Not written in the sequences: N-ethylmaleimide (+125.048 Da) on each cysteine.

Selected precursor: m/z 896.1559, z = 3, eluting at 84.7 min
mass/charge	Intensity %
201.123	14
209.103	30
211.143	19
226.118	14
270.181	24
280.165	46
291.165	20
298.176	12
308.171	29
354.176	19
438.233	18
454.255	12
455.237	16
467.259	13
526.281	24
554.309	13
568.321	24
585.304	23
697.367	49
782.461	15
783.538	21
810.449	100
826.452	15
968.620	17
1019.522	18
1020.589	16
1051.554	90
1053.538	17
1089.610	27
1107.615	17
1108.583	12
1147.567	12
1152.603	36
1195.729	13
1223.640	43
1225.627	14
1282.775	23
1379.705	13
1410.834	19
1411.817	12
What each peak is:
y3 291.165
y4 438.233
y5 585.304
y9 1051.554
y9^2+ 526.281
y10 1152.603
y11 1223.640
b2 209.103
b3 308.171
b4 455.237
b5 568.321
b6 697.367
b7 810.449
b8^2+ 454.255
b9 1020.589
b10 1107.615
b10^2+ 554.309
b10-18 1089.610
internal LS 201.123
internal LP 211.143
internal PQ 226.118
internal PLS-18 280.165
internal PLS 298.176
internal PQQ 354.176
internal PQQL 467.259
Ranking:
- AHVFIELPLSISGVATPQQLFFSGK (99%)
Elemental formula: C127H196N30O34; Precursor mass error: -2.7 ppm; Intensity explained: 75%; Backbone bonds with an ion: 15 of 24; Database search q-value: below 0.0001; Source protein: Integrin alpha-7 (Itga7, Q63258); Residues: 798-822; Neutral mass: 2685.446 Da; Order taken from the database: A1-H2, I11-V14, P17-L20, S23-K25

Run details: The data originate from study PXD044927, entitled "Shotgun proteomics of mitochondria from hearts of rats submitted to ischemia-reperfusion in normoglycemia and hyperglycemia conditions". The origin of the sample is Rattus norvegicus. Sample details: material: cardiac mitochondria; treatment: ex vivo ischemia-reperfusion; medium: hyperglycemic Krebs-Henseleit buffer. Protein cleavage by trypsin. MS used: Q Exactive HF.